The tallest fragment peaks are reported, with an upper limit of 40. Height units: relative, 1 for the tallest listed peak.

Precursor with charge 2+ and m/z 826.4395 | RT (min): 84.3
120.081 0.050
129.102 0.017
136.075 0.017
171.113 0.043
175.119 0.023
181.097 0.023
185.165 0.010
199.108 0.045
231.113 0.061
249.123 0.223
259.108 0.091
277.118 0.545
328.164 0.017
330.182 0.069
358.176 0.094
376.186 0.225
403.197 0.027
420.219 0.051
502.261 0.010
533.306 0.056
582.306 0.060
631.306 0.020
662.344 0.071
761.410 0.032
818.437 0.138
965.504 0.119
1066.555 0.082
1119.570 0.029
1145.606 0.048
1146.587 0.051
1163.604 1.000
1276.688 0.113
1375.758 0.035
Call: EFVLPTFGVEISTGR, 99%
Chemical formula: C76H118N18O23
Share of listed intensity explained: 93%
Bonds covered: 11 of 14
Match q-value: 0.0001
Measured neutral mass: 1650.864 Da
Order taken from the database: E1-F2, S12-G14
Fragment ions: 120.081 -> imm(F); 171.113 -> PT-CO internal; 175.119 -> y1; 181.097 -> PT-H2O internal; 199.108 -> PT internal; 249.123 -> a2; 259.108 -> b2-H2O; 277.118 -> b2; 358.176 -> b3-H2O; 376.186 -> b3; 403.197 -> y4-NH3; 420.219 -> y4; 533.306 -> y5; 582.306 -> y11++; 631.306 -> PTFGVE internal; 662.344 -> y6; 761.410 -> y7; 818.437 -> y8; 965.504 -> y9; 1066.555 -> y10; 1119.570 -> b10; 1146.587 -> y11-NH3; 1163.604 -> y11; 1276.688 -> y12; 1375.758 -> y13

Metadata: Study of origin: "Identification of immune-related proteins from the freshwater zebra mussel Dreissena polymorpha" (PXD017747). The sample was obtained from Dreissena polymorpha. Protease used: trypsin. Measurements were performed with Q Exactive HF as the instrument.